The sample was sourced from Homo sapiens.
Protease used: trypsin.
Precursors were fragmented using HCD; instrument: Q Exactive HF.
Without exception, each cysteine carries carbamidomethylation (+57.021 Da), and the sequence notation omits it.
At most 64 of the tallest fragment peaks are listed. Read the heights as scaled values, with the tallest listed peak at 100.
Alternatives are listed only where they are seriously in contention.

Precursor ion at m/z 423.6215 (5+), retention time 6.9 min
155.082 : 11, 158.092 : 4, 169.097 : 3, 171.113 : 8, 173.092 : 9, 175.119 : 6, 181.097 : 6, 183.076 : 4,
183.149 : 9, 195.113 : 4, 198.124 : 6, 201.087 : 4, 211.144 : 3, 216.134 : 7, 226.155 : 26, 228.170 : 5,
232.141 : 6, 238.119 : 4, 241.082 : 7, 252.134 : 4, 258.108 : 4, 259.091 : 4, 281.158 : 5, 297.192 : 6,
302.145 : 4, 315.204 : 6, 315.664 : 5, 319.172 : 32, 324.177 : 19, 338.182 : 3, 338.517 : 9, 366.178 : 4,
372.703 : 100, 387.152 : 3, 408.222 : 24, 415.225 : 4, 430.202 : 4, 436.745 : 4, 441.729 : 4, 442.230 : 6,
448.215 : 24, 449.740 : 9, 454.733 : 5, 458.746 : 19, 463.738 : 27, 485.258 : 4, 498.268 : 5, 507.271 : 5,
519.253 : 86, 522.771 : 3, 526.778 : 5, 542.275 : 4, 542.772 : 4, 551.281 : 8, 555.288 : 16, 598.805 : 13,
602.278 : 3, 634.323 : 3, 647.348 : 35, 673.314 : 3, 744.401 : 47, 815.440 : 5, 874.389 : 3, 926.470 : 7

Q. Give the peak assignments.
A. {"y1": 175.119, "y2": 232.141, "y3": 319.172, "y4": 448.215, "y5": 519.253, "y6": 647.348, "y6^2": 324.177, "y7": 744.401, "y7^2": 372.703, "y8": 815.440, "y8^2": 408.222, "y9^2": 458.746, "y10^2": 507.271, "y10^3": 338.517, "b2": 228.170, "b3": 315.204, "b7^2": 415.225, "b10^2": 522.771, "b11^2": 551.281, "y1-NH3": 158.092, "y3-NH3": 302.145, "y4-H2O": 430.202, "y6-NH3^2": 315.664, "y9-H2O^2": 449.740, "y10-H2O^2": 498.268, "y11-H2O^2": 526.778, "y12-H2O^2": 555.288, "y13-H2O^2": 598.805, "y14-H2O^2": 634.323, "b2-NH3": 211.144, "b3-H2O": 297.192, "b8-NH3^2": 442.230, "b9-H2O^2": 485.258, "b11-H2O^2": 542.275, "b11-NH3^2": 542.772, "internal GP": 155.082, "internal AP": 169.097, "internal TA": 173.092, "internal EA-H2O": 183.076, "internal SK-H2O": 198.124, "internal EA": 201.087, "internal SK": 216.134, "internal PK": 226.155, "internal EE-H2O": 241.082, "internal QE": 258.108, "internal EE": 259.091, "internal QEE": 387.152}

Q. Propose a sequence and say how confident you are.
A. KVSKQEEASGGPTAPKAESGR (0.99)

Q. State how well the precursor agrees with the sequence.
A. The theoretical value, m/z 423.6225, yields a relative error of -2.5 ppm.

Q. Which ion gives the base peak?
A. That peak, m/z 372.703, is y7^2: the last 7 residues (PKAESGR), charge 2+.

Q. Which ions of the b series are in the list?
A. b2, b3, b7, b10 and b11.